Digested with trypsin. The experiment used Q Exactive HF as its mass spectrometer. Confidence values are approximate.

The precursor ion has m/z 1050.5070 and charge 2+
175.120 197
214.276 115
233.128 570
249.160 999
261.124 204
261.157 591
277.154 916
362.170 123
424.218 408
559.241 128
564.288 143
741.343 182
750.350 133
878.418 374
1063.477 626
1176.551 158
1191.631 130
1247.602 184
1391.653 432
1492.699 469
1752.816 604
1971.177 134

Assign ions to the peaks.
m/z 261.157: y3
m/z 424.218: y4
m/z 741.343: y6
m/z 1063.477: y9
m/z 1176.551: y10
m/z 1247.602: y11
m/z 1391.653: y13
m/z 1492.699: y14
m/z 1752.816: y16
m/z 277.154: b2
m/z 249.160: a2
m/z 233.128: int PY-28
m/z 261.124: int PY
m/z 362.170: int PYT

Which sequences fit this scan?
{"YLAPYTGSAIGQHWMYGGK": 0.99}